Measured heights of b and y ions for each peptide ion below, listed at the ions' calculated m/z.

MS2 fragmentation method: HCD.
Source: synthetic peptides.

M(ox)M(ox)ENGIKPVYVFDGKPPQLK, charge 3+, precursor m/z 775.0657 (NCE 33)
582.36 → 100 y5
1029.57 → 40 y9
882.50 → 26 y8
767.48 → 24 y7
1128.64 → 13 y10
295.08 → 13 b2
708.27 → 13 b6
1487.83 → 11 y13
485.31 → 9 y4
1291.70 → 9 y11
744.42 → 7 y13 2+
515.29 → 6 y9 2+
595.19 → 6 b5
147.11 → 6 y1
808.46 → 5 y14 2+
538.16 → 5 b4
1015.06 → 5 y18 2+
424.12 → 5 b3
260.20 → 5 y2
1032.49 → 4 b9
1032.50 → 4 b18 2+
710.46 → 4 y6
968.47 → 4 b17 2+
564.82 → 4 y10 2+
598.28 → 3 b10 2+
950.54 → 3 y17 2+
441.76 → 3 y8 2+
836.36 → 3 b7
1195.55 → 3 b10
646.36 → 2 y11 2+
1294.62 → 2 b11
1390.77 → 2 y12
721.35 → 2 b12 2+
516.75 → 2 b9 2+
388.26 → 1 y3
871.42 → 1 b15 2+
893.52 → 1 y16 2+
467.21 → 1 b8 2+
384.24 → 1 y7 2+
647.81 → 1 b11 2+

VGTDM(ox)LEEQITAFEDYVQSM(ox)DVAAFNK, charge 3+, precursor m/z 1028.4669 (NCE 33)
261.16 → 100 y2
550.30 → 93 y5
408.22 → 91 y3
479.26 → 81 y4
258.14 → 63 b3
1019.43 → 61 b9
147.11 → 57 y1
998.46 → 53 y9
1132.52 → 48 b10
1126.52 → 47 y10
762.33 → 37 b7
764.39 → 36 y7
1304.60 → 34 b12
240.13 → 32 y4 2+
891.38 → 30 b8
911.43 → 29 y8
649.37 → 24 y6
1233.57 → 24 b11
520.21 → 23 b5
1225.59 → 23 y11
157.10 → 17 b2

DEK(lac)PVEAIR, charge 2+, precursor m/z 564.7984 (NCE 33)
684.40 → 100 y6
445.19 → 16 b3
442.76 → 9 y7 2+
884.52 → 8 y7
175.12 → 8 y1
587.35 → 6 y5
245.08 → 5 b2
342.71 → 5 y6 2+
359.24 → 5 y3
488.28 → 5 y4
288.20 → 4 y2
294.18 → 1 y5 2+

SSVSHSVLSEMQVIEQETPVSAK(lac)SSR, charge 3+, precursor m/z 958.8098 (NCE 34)
903.49 → 100 y8
1004.54 → 43 y9
1013.49 → 30 b10
1133.58 → 29 y10
707.37 → 27 y6
1272.59 → 27 b12
1390.68 → 24 y12
797.42 → 23 b8
1261.64 → 20 y11
1144.53 → 19 b11
1371.66 → 18 b13
684.33 → 16 b7
175.12 → 16 y1
1503.76 → 13 y13
686.33 → 11 b13 2+
349.18 → 9 y3
636.80 → 9 b12 2+
806.44 → 8 y7
620.34 → 7 y5
884.45 → 7 b9
507.25 → 7 b10 2+
585.26 → 7 b6
549.30 → 7 y4
498.23 → 7 b5
452.25 → 6 y8 2+
1263.62 → 5 b23 2+
572.77 → 4 b11 2+
1484.74 → 4 b14
1613.78 → 3 b15
262.15 → 3 y2
502.77 → 3 y9 2+
1602.83 → 2 y14

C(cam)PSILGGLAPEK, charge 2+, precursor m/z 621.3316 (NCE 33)
373.21 → 100 y3
784.46 → 68 y8
671.37 → 64 y7
345.12 → 35 b3
984.57 → 32 y10
147.11 → 26 y1
444.25 → 24 y4
258.09 → 18 b2
897.54 → 15 y9
458.21 → 11 b4
541.32 → 9 y11 2+
614.35 → 9 y6
276.16 → 8 y2
1081.63 → 7 y11
571.29 → 5 b5
685.33 → 5 b7
869.45 → 4 b9
798.42 → 3 b8
557.33 → 2 y5
392.73 → 1 y8 2+

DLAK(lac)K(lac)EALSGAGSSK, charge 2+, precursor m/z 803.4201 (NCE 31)
906.45 → 100 y10
1106.57 → 81 y11
229.12 → 72 b2
500.27 → 56 b4
593.29 → 54 y7
777.41 → 50 y9
300.16 → 38 b3
147.11 → 31 y1
378.20 → 30 y4
706.37 → 24 y8
1306.68 → 20 y12
506.26 → 18 y6
234.14 → 18 y2
449.24 → 17 y5
689.36 → 15 y13 2+
700.39 → 14 b5
829.43 → 11 b6
900.47 → 9 b7
321.18 → 6 y3
553.79 → 5 y11 2+
653.85 → 5 y12 2+
1377.72 → 5 y13
579.31 → 1 b10 2+

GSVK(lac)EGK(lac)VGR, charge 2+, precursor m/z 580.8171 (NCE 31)
717.39 → 100 y6
917.51 → 81 y7
588.35 → 80 y5
232.14 → 36 y2
444.25 → 33 b4
459.26 → 25 y7 2+
331.21 → 16 y3
175.12 → 16 y1
508.79 → 10 y8 2+
244.13 → 8 b3
1016.57 → 6 y8
145.06 → 5 b2
531.32 → 5 y4
573.29 → 2 b5
552.31 → 1 y9 2+
359.20 → 1 y6 2+
465.25 → 1 b8 2+
830.43 → 1 b7
986.52 → 1 b9
630.31 → 1 b6

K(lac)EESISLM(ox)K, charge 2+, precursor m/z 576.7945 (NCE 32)
823.42 → 100 y7
330.17 → 89 b2
494.26 → 64 y4
147.11 → 58 y1
294.15 → 57 y2
952.47 → 49 y8
459.21 → 46 b3
694.38 → 39 y6
407.23 → 21 y3
546.24 → 14 b4
607.35 → 12 y5
659.32 → 5 b5
746.36 → 5 b6
304.18 → 3 y5 2+
859.44 → 2 b7
373.68 → 2 b6 2+
1006.48 → 1 b8